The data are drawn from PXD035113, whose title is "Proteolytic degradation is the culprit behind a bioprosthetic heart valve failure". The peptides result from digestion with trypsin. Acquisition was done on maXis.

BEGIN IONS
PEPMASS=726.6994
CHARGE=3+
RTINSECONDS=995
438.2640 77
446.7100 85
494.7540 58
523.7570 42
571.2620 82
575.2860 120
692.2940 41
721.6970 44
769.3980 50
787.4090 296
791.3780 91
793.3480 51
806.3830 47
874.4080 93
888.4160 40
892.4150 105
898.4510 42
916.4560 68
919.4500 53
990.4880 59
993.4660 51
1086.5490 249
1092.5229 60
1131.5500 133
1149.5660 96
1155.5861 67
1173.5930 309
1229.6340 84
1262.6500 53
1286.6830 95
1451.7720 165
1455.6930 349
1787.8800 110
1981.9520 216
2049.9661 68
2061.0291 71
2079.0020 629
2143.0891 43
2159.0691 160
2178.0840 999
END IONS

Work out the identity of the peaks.
y_3 at 438.26; b_9 2+ at 446.71; b_12 2+ at 575.29; b_7 at 692.29; y_6-H2O at 769.40; y_6 at 787.41; b_8 at 791.38; b_9-H2O at 874.41; b_9 at 892.42; y_7-H2O at 898.45; y_7 at 916.46; y_9 at 1086.55; b_11 at 1092.52; b_12-H2O at 1131.55; b_12 at 1149.57; y_10-H2O at 1155.59; y_10 at 1173.59; b_13 at 1262.65; y_11 at 1286.68; y_16 at 1787.88; y_18 at 1981.95; y_19-H2O at 2061.03; y_19 at 2079.00; precursor at 2178.08

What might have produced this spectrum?
VPGHEDGVTISGLEPDHKYK, probability 99%

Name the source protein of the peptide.
Tenascin-X (TNXB, P22105), residues 2240 to 2259.

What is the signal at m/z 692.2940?
Ion b_7 is the peak at m/z 692.2940: the first 7 residues (VPGHEDG), charge 1+.